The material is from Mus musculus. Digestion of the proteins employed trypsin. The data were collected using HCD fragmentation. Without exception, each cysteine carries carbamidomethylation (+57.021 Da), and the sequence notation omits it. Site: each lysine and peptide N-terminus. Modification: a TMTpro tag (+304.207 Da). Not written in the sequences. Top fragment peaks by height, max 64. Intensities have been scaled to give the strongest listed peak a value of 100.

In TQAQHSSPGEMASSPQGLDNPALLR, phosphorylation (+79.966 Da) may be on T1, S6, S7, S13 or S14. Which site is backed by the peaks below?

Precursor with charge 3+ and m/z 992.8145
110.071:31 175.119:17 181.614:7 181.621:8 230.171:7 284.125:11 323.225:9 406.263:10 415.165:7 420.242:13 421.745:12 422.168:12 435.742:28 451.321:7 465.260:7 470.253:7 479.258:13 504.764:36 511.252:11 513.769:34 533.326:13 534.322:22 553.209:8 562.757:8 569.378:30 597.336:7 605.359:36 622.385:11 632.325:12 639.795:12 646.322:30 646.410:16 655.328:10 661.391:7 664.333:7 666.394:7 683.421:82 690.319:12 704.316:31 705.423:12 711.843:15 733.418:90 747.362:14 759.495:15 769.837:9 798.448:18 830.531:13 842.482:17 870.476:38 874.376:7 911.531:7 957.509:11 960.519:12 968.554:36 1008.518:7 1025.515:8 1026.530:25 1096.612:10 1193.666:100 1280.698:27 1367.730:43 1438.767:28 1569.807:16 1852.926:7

The signal assigned to b_6^2 at 479.258 and b_6 at 957.509 is compatible with S7 and not with S6. Judged by b_3 at 605.359, b_4 at 733.418 and b_5 at 870.476, the fit is to S7 and not to T1. b_10^2 at 704.316, y_13 at 1367.730 and y_14 at 1438.767: consistent with S7, not with S13. The modification is located at S7, i.e. TQAQHSS(+79.97)PGEMASSPQGLDNPALLR.

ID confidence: 0.98
Fragment ions:
* 110.071 = imm(H)
* 175.119 = y_1
* 284.125 = internal-PGE
* 406.263 = b_1
* 415.165 = internal-PGEM
* 435.742 = b_5^2
* 470.253 = b_6-18^2
* 479.258 = b_6^2
* 511.252 = internal-PQGLD
* 513.769 = b_7-98^2
* 534.322 = b_2
* 562.757 = b_7^2
* 569.378 = y_5
* 597.336 = y_11^2
* 605.359 = b_3
* 639.795 = b_9^2
* 655.328 = b_10-98^2
* 666.394 = y_6-17
* 683.421 = y_6
* 704.316 = b_10^2
* 705.423 = a_4
* 733.418 = b_4
* 769.837 = b_11^2
* 798.448 = y_7
* 842.482 = a_5
* 870.476 = b_5
* 911.531 = y_8
* 957.509 = b_6
* 968.554 = y_9
* 1026.530 = b_7-98
* 1096.612 = y_10
* 1193.666 = y_11
* 1280.698 = y_12
* 1367.730 = y_13
* 1438.767 = y_14
* 1569.807 = y_15
* 1852.926 = y_18